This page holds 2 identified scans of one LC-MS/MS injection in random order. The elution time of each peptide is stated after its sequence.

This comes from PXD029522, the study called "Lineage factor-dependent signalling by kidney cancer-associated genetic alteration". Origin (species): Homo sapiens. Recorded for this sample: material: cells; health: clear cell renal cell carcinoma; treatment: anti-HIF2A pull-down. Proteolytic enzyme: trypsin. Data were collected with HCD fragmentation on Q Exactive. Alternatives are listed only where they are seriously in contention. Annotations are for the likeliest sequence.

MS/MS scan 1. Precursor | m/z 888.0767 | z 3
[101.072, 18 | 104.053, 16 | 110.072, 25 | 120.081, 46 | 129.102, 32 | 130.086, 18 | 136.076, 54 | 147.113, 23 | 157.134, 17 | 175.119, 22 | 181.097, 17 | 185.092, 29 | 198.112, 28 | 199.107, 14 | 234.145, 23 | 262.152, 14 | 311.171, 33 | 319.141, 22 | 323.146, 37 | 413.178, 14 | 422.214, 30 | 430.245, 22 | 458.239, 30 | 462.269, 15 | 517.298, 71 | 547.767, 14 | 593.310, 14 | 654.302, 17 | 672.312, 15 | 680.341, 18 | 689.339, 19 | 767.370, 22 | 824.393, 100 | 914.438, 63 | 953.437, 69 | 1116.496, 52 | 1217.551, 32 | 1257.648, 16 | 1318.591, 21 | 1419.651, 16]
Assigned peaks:
104.05 M immonium
110.07 H immonium
136.08 Y immonium
175.12 y1
181.10 int. PT-H2O
199.11 int. PT
262.15 y2
323.15 b3
422.21 b4
462.27 y4
547.77 b9-H2O++
593.31 y5
654.30 b6-H2O
672.31 b6
680.34 y6
767.37 y7
824.39 y8
914.44 b7
953.44 y9
1116.50 y10
1217.55 y11
1318.59 y12
1419.65 y13
Leading candidate: ANHVSYK(+114.03)PTMTTTYEGSSMSLSR
Confidence in the match: 0.90
Elution time: 43.4 minutes

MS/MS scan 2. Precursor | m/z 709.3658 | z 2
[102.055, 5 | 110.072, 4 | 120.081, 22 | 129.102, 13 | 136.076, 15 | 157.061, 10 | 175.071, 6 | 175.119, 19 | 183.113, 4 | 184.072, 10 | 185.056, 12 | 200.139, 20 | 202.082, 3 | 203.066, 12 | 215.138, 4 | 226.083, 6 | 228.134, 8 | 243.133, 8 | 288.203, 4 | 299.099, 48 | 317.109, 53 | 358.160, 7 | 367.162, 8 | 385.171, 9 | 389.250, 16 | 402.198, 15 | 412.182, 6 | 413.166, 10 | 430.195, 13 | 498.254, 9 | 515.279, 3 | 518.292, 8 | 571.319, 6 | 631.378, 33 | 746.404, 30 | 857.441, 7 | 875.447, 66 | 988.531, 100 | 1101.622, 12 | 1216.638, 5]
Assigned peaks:
102.06 E immonium
175.07 int. SN(+0.98)-CO
175.12 y1
184.07 b2-H2O
185.06 b2-NH3
202.08 b2
203.07 int. SN(+0.98)
215.14 int. TL
243.13 int. LE
288.20 y2
299.10 b3-H2O
317.11 b3
358.16 int. LED
389.25 y3
402.20 a4
412.18 b4-H2O
413.17 b4-NH3
430.20 b4
518.29 y4
631.38 y5
746.40 y6
857.44 y7-H2O
875.45 y7
988.53 y8
1101.62 y9
1216.64 y10
Leading candidate: NSN(+0.98)ILEDLETLR
Confidence in the match: 0.98
Elution time: 75.2 minutes